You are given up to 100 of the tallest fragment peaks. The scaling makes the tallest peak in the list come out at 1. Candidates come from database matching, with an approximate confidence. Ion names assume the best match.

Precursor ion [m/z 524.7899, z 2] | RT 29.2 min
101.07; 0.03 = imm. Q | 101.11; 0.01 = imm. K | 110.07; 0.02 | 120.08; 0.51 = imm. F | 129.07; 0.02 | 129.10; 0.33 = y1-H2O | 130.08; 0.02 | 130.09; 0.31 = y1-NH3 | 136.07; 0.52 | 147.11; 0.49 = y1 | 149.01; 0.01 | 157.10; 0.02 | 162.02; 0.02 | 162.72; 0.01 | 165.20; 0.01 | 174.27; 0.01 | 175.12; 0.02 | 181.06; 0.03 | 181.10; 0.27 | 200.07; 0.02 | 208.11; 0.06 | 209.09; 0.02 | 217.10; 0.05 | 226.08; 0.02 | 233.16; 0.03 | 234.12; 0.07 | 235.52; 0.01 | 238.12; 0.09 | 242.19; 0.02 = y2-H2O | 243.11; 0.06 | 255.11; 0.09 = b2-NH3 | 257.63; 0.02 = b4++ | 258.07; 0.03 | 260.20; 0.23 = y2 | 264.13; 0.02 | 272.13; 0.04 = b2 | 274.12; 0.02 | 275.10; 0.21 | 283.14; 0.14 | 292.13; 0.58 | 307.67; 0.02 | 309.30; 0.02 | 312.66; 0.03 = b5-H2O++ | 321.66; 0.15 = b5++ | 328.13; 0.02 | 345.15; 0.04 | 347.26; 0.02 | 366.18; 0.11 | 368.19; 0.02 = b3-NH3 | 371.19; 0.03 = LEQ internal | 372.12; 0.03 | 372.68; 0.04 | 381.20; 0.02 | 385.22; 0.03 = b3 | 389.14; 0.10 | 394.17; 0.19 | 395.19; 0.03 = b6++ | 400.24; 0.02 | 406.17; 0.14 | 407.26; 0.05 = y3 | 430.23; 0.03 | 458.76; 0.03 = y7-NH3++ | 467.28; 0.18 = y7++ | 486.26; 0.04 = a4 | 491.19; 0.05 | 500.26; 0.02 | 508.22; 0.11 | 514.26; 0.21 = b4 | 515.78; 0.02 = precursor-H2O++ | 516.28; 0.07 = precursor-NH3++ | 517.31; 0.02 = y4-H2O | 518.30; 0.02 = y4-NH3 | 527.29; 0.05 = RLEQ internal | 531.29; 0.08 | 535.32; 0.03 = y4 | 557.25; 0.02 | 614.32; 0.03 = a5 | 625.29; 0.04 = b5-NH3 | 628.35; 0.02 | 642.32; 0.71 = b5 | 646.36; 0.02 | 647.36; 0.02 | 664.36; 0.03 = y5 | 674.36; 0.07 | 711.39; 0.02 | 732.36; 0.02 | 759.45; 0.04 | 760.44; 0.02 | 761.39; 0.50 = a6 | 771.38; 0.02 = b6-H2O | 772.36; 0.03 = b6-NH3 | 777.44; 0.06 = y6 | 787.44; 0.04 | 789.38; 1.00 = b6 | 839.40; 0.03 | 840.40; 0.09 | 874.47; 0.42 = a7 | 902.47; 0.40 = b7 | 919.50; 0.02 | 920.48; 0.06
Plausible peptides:
1. DRLEQFLK | 99%
Calculated mass: 1047.5713 Da | Explained intensity: 62% | Bond coverage: 7 of 7 | Protein: Threonine--tRNA ligase (thrS, A5FP01)

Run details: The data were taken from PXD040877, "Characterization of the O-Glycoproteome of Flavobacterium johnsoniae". Source species: Flavobacterium johnsoniae UW101. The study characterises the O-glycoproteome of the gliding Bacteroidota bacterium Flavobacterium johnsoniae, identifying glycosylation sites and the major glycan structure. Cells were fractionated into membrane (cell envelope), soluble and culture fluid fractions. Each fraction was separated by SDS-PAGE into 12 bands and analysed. Experimental condition: strain: UW101; material: soluble fraction; extract: SDS-PAGE gel bands, trypsin digest. The peptides result from digestion with trypsin. The instrument in this experiment was Orbitrap Fusion Lumos.